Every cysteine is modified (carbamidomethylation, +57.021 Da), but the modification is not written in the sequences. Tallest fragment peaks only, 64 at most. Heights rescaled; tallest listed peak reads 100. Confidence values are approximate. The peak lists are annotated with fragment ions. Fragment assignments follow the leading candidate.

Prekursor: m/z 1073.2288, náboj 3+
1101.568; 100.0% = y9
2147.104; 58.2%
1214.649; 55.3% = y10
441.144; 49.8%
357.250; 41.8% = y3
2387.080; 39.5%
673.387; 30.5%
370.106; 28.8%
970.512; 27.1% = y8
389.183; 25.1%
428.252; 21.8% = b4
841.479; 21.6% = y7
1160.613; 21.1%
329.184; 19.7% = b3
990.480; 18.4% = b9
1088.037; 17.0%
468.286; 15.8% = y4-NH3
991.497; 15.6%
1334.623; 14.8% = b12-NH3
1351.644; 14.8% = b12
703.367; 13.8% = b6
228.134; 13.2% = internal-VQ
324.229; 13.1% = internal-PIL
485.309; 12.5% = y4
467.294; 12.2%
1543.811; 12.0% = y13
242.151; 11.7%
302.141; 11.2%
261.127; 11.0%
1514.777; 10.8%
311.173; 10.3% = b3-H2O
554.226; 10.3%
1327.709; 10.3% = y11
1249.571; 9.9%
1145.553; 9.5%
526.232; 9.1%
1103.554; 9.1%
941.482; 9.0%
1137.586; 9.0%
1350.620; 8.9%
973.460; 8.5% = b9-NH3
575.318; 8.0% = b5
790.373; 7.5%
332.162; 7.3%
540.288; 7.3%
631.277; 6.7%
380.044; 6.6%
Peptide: TVQVFQTADPYTPILSELIMENIEQPIK, 99%
PTMs: none
Bond coverage: 14 of 27
Taxon: Danio rerio
Measured neutral mass: 3216.665 Da
Residues whose order the peaks leave open: T1-Q3, T7-D9, P10-T12, P13-L15, S16-E17, N22-E24, P26-K28

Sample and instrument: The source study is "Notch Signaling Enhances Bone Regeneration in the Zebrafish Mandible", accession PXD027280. The sample was sourced from Danio rerio. Experimental condition: material: regenerating mandible tissue. Peptides were generated by digestion with trypsin. Source instrument: Q Exactive HF. Note that fragments of known charge are reported as if singly charged.